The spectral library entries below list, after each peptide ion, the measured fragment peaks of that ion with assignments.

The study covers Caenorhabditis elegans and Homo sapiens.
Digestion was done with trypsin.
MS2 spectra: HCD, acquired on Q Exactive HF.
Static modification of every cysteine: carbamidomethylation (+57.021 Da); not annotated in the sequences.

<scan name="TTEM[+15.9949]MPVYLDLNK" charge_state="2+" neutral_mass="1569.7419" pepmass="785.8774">
<mass_to_charge>110.071 120.080 129.066 129.102 130.086 136.075 141.065 147.112 157.096 167.081 169.133 175.105 175.121 185.091 195.075 196.059 197.128 201.123 203.086 203.103 213.086 215.138 226.117 229.118 241.080 244.128 244.166 259.073 261.155 270.106 277.085 279.083 303.642 314.134 330.130 332.145 360.121 360.191 362.102 374.239 378.133 390.113 392.178 417.142 461.170 473.274 479.177 489.266 517.195 534.220 546.218 588.302 602.350 615.284 701.382 744.324 752.381 765.411 767.445 857.414 864.471 944.513 961.533 1092.565</mass_to_charge>
<ab>0.08 0.11 0.06 0.28 0.35 0.15 0.07 0.21 0.10 0.09 0.19 0.21 0.07 0.49 0.06 0.06 0.16 0.09 0.13 0.19 0.15 0.06 0.16 0.06 0.08 0.09 0.05 0.33 0.25 0.06 0.39 0.08 0.10 0.26 0.06 0.18 0.07 0.24 0.06 0.24 0.10 0.07 0.15 0.07 0.13 0.07 0.19 0.30 0.06 0.16 0.07 0.28 0.20 0.08 0.12 0.11 0.06 0.35 0.15 0.15 0.07 0.07 1.00 0.21</ab>
<assignment>"" "" "" "y(1)-H2O" "y(1)-NH3" "imm(Y)" "" "y(1)" "" "" "internal PV-CO" "a(2)" "" "b(2)-H2O" "" "" "internal PV" "internal LD-CO" "" "b(2)" "" "" "" "internal LD" "" "y(2)-NH3" "" "internal EM[+15.9949]-H2O" "y(2)" "" "internal EM[+15.9949]" "internal M[+15.9949]M" "" "b(3)-H2O" "" "b(3)" "internal TEM[+15.9949]-H2O" "internal PVY" "" "y(3)" "internal TEM[+15.9949]" "" "internal YLD" "" "b(4)-H2O" "internal PVYL" "b(4)" "y(4)" "" "" "b(5)-CH4SO" "internal PVYLD" "y(5)" "" "internal PVYLDL" "" "" "y(6)" "" "" "" "y(8)-NH3" "y(8)" "y(9)"</assignment>
</scan>
Probability correct: 0.99

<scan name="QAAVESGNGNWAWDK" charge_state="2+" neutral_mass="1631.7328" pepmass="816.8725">
<mass_to_charge>120.080 129.102 130.086 136.062 136.076 143.118 144.475 147.113 151.637 152.057 155.081 159.091 171.112 172.107 175.119 182.092 183.076 185.165 200.102 201.122 215.138 219.113 229.118 230.150 243.132 253.128 254.113 262.139 267.117 271.139 284.197 286.009 294.148 303.643 311.136 324.196 325.187 330.129 342.205 353.179 355.064 356.072 358.175 440.286 448.219 485.788 497.283 504.286 519.253 618.325 746.392 803.405 808.373 899.438 963.442 993.453 1047.455 1050.486 1088.478 1099.514 1134.505 1251.533 1263.530 1292.570</mass_to_charge>
<ab>0.26 0.87 0.36 0.56 0.53 0.33 0.18 0.68 0.18 0.60 0.34 0.18 0.95 0.45 0.45 0.21 0.27 0.21 0.84 0.26 0.94 0.33 0.59 0.18 0.84 0.27 0.18 0.49 0.27 0.79 0.72 0.21 0.34 0.94 0.19 0.35 0.60 0.20 0.21 0.26 0.18 0.27 0.24 0.47 0.63 0.20 1.00 0.70 0.38 0.19 0.19 0.37 0.18 0.32 0.31 0.26 0.29 0.33 0.49 0.21 0.33 0.82 0.20 0.24</ab>
<assignment>"" "y(1)-H2O" "y(1)-NH3" "" "" "" "" "y(1)" "" "" "" "imm(W)" "" "a(2)" "" "b(2)-H2O" "b(2)-NH3" "" "b(2)" "" "" "" "" "" "" "b(3)-H2O" "b(3)-NH3" "y(2)" "" "b(3)" "" "" "" "" "" "" "" "" "" "b(4)-NH3" "" "" "" "" "y(3)" "" "" "" "y(4)" "" "" "" "precursor-NH3^2+" "" "" "" "y(9)" "" "" "" "y(10)" "" "y(11)" ""</assignment>
</scan>
Probability correct: 0.99

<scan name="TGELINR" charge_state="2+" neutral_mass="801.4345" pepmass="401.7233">
<mass_to_charge>56.050 60.056 70.065 72.081 74.055 74.060 74.065 84.044 84.081 86.096 86.102 87.055 101.071 102.055 110.071 112.087 113.071 115.050 120.080 126.128 129.102 130.086 131.081 136.075 141.065 143.118 147.112 158.092 159.076 169.133 173.127 175.119 183.149 187.071 187.143 197.128 199.180 211.143 215.139 221.503 227.175 228.133 232.140 243.133 244.165 254.113 255.110 260.123 270.108 272.135 273.087 288.118 289.161 300.092 300.155 303.644 331.207 385.217 432.254 490.243 515.329 604.327 644.367 701.386</mass_to_charge>
<ab>0.12 0.03 0.40 0.24 0.03 1.00 0.03 0.20 0.19 0.79 0.03 0.03 0.04 0.30 0.04 0.04 0.07 0.03 0.04 0.04 0.17 0.08 0.34 0.07 0.09 0.09 0.15 0.05 0.60 0.03 0.04 0.33 0.10 0.11 0.03 0.09 0.08 0.05 0.05 0.04 0.02 0.03 0.04 0.04 0.03 0.10 0.04 0.02 0.06 0.14 0.03 0.19 0.22 0.05 0.05 0.06 0.03 0.03 0.03 0.06 0.36 0.03 0.06 0.07</ab>
<assignment>"" "" "" "" "" "a(1)" "" "imm(E-H2O)" "" "imm(L/I)" "" "imm(N)" "" "imm(E)" "" "imm(R-NH3)" "" "" "" "" "" "" "a(2)" "" "b(2)-H2O" "" "" "y(1)-NH3" "b(2)" "" "" "y(1)" "" "internal GE" "" "" "internal LI-CO" "" "internal EL-CO" "" "internal LI" "internal IN" "" "internal EL" "" "" "" "a(3)" "b(3)-H2O" "y(2)-NH3" "" "b(3)" "y(2)" "" "internal GEL" "" "" "y(3)-NH3" "" "" "y(4)" "" "y(5)" "y(6)"</assignment>
</scan>
Probability correct: 0.98